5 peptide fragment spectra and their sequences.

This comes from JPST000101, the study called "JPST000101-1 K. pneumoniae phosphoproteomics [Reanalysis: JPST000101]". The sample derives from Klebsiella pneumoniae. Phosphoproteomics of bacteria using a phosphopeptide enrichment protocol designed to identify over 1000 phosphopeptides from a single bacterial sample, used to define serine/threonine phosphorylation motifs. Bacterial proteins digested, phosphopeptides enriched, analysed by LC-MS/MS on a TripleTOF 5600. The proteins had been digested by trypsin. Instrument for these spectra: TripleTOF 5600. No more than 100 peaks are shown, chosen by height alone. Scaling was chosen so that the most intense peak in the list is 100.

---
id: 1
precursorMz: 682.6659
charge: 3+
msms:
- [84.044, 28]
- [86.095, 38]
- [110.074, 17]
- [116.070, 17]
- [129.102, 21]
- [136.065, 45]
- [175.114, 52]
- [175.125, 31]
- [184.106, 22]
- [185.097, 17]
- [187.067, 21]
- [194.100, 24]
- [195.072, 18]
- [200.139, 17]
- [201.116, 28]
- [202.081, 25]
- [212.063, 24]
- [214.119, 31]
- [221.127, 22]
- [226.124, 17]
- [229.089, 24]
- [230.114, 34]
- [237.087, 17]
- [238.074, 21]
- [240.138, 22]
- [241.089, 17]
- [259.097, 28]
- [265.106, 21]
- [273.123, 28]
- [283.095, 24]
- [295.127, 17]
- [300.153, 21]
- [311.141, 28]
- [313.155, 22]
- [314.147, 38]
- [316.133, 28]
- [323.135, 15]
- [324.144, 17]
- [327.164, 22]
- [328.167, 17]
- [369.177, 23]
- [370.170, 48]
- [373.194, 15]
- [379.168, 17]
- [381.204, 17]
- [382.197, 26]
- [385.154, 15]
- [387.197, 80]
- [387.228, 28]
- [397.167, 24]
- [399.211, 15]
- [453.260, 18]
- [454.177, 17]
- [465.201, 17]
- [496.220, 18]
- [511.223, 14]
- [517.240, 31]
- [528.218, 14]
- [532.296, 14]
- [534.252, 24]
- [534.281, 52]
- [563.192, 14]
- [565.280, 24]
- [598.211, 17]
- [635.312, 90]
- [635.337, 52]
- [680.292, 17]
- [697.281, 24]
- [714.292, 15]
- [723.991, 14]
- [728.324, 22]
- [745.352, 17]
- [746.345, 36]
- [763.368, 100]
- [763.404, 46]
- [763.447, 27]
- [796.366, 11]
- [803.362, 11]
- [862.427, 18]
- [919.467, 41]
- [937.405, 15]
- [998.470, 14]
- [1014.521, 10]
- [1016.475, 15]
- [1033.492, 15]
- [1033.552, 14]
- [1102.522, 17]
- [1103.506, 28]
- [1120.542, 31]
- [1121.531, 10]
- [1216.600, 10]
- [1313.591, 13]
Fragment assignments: {"387.197": "y(3) +PDR", "194.100": "y(3) 2+", "635.312": "y(5) +TF", "763.368": "y(6) +Q", "382.197": "y(6) 2+", "862.427": "y(7) +V", "919.467": "y(8) +G", "1033.492": "y(9) +N", "1120.542": "y(10) +S", "214.119": "b(2) +VN", "714.292": "b(7)", "273.123": "y(2)-NH3", "370.170": "y(3)-NH3", "185.097": "y(3)-H2O 2+", "517.240": "y(4)-NH3", "745.352": "y(6)-H2O", "746.345": "y(6)-NH3", "1016.475": "y(9)-NH3", "1102.522": "y(10)-H2O", "1103.506": "y(10)-NH3", "1216.600": "y(11)-NH3", "511.223": "b(5)-NH3", "697.281": "b(7)-NH3", "84.044": "E-H2O immonium", "86.095": "L/I immonium"}
Possible sequences:
1. VNNAEEGVLSNGVQTFPDR, 0.99
Modifications: none | Elemental formula: C86H136N26O32 | Share of listed intensity explained: 36% | Neutral mass: 2044.976 Da

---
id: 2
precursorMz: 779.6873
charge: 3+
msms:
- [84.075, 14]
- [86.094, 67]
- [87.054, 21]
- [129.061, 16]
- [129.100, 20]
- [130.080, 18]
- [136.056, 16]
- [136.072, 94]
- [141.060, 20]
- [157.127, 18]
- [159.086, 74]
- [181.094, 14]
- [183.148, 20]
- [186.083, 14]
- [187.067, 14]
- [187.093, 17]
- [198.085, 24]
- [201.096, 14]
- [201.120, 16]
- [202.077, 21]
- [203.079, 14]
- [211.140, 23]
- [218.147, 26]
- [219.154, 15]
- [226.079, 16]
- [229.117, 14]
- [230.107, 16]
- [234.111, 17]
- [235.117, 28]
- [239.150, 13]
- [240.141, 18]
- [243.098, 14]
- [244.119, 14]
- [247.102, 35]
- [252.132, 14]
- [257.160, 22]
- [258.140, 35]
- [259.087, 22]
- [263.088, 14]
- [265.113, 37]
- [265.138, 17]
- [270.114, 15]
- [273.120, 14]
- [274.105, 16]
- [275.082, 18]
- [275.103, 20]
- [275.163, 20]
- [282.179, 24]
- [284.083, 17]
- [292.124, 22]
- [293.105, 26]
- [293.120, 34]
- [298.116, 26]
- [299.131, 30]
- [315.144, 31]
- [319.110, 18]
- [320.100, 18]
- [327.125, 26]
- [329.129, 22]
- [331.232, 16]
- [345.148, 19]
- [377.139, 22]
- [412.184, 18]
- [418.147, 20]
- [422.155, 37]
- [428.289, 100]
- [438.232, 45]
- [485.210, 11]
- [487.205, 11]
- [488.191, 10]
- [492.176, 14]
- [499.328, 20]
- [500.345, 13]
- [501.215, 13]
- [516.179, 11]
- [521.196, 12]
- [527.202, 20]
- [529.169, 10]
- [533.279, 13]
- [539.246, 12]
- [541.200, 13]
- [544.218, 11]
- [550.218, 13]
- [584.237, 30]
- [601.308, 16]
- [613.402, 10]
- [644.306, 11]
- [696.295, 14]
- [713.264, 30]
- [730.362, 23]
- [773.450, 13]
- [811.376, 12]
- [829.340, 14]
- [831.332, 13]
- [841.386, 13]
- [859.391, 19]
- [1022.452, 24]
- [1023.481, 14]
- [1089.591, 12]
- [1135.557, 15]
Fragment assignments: {"438.232": "y(3) +YQK", "601.308": "y(4) +Y", "859.391": "y(6) +EE", "1022.452": "y(7) +Y", "1135.557": "y(8) +I", "501.215": "b(4)", "829.340": "b(7) +NDV", "841.386": "y(6)-H2O", "713.264": "b(6)-NH3", "86.094": "L/I immonium"}
Possible sequences:
1. GEWQNDVGSASAIYEEYYQK, 0.90
Modifications: none | Elemental formula: C104H145N25O37 | Share of listed intensity explained: 12% | Neutral mass: 2336.040 Da

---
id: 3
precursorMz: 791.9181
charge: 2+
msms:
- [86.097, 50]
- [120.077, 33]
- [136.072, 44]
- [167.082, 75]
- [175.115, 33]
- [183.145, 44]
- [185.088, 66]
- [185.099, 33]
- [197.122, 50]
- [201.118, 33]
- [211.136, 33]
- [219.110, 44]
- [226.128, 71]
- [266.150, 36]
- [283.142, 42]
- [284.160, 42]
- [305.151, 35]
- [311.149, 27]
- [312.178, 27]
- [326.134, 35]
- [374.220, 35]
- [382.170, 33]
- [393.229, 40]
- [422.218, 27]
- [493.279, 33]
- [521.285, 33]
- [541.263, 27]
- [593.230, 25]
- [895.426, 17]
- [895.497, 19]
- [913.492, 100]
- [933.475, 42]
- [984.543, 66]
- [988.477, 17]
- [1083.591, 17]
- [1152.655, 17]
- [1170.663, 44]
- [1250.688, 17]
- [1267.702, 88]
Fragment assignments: {"393.229": "y(3) +AFR", "913.492": "y(7)", "984.543": "y(8) +A", "1083.591": "y(9) +V", "1170.663": "y(10) +S", "1267.702": "y(11) +P", "1152.655": "y(10)-H2O", "1250.688": "y(11)-NH3", "521.285": "int PLYF", "86.097": "L/I immonium"}
Possible sequences:
1. DSIPSVAPLYFAFR, 0.90
Modifications: none | Elemental formula: C76H111N17O20 | Share of listed intensity explained: 30% | Neutral mass: 1581.822 Da

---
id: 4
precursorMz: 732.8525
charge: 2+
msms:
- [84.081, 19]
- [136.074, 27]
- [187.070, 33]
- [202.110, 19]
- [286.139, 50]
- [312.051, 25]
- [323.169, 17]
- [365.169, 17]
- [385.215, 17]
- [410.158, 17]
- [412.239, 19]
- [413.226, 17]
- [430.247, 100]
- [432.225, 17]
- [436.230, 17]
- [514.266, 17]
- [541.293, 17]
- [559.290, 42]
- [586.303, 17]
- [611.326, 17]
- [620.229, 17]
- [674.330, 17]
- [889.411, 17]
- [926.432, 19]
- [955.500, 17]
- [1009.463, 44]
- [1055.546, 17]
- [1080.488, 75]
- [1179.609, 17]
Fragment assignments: {"430.247": "y(4)", "559.290": "y(5) +E", "1009.463": "y(9)", "1080.488": "y(10) +A", "187.070": "b(2) +GE", "286.139": "b(3) +V", "385.215": "b(4) +V", "412.239": "y(4)-H2O"}
Possible sequences:
1. GEVVASTFDEPASR, 0.90
Modifications: none | Elemental formula: C62H97N17O24 | Share of listed intensity explained: 50% | Neutral mass: 1463.690 Da

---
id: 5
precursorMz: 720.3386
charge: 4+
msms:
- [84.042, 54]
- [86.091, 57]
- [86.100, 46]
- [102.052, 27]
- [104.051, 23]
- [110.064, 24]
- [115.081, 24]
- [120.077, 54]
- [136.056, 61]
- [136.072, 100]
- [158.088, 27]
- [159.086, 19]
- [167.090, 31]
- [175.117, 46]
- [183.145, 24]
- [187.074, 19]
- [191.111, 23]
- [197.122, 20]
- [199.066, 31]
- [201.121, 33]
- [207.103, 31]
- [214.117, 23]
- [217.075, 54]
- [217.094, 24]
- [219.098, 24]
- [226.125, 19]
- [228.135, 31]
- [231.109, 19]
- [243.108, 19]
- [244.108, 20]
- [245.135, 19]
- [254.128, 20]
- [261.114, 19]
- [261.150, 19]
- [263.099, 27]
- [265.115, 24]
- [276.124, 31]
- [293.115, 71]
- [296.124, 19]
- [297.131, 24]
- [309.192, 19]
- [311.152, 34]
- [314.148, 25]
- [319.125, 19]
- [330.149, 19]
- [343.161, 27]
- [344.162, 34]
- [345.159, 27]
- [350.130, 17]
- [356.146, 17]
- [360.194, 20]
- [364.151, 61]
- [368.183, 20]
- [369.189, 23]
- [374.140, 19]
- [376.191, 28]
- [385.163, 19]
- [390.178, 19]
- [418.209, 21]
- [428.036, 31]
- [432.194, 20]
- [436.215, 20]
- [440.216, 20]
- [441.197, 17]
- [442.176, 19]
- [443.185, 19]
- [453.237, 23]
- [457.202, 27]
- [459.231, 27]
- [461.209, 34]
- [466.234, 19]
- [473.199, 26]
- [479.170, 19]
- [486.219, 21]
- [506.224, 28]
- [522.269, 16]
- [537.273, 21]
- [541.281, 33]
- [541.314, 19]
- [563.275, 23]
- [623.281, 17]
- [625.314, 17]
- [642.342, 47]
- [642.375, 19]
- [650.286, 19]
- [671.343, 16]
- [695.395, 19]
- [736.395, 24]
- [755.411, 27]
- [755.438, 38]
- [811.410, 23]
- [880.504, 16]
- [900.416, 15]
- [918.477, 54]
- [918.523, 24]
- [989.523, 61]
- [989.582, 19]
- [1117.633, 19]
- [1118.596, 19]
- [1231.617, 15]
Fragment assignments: {"175.117": "y(1) +R", "541.281": "y(5)", "642.342": "y(6) +T", "755.411": "y(7) +L", "918.477": "y(8) +Y", "989.523": "y(9) +A", "1231.617": "y(11) +NQ", "506.224": "b(5)", "625.314": "y(6)-NH3", "104.051": "M immonium"}
Possible sequences:
1. AAYEAFQSGMSEFDINQAYLTATGHR, 0.90
Modifications: none | Elemental formula: C126H184N34O42S | Share of listed intensity explained: 13% | Taxon: Klebsiella pneumoniae | Neutral mass: 2877.325 Da